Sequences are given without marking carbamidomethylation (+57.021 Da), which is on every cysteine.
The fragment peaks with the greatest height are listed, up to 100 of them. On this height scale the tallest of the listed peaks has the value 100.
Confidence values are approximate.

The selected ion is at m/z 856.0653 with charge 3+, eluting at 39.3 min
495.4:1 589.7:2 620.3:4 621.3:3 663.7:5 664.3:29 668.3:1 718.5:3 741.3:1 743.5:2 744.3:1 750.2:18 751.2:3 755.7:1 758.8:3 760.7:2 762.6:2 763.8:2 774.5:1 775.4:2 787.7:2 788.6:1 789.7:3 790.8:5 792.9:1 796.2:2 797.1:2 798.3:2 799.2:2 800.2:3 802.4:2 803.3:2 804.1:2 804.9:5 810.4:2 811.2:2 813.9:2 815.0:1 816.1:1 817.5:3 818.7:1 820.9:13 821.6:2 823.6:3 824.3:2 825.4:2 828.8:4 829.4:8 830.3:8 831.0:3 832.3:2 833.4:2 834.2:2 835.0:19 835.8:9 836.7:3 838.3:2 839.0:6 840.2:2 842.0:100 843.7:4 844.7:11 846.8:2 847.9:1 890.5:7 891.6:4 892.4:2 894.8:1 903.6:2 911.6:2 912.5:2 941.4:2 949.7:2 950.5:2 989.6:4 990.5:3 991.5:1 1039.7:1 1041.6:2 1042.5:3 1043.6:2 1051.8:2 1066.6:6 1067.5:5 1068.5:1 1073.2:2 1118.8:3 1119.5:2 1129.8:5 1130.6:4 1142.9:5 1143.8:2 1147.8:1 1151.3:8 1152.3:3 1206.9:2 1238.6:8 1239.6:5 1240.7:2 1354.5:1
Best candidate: HQGVM[+15.9949]VGMGQK[+43.0058]DSYVGDEAQSKR
Est. probability: 0.65
Other contenders: [+43.0058]-HQGVM[+15.9949]VGMGQKDSYVGDEAQSKR (0.15)
The site of the modification is ambiguous.
Precursor neutral mass: 2565.174 Da
Fragment ions (best match):
ion	m/z
y11++	620.3
b12++	664.3
y6	718.5
y7	833.4
b15++	839.0
y8	890.5
y8 13C	891.6
b10	1041.6
y21++	1151.3

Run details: The sample under study is from Mus musculus. Sample conditions: strain: C57BL/6J; material: soleus muscle; treatment: hindlimb unloading. Proteolysis: trypsin. For these measurements the instrument was LTQ Orbitrap Elite. Fragment masses are of low resolution, good to about 0.5 m/z.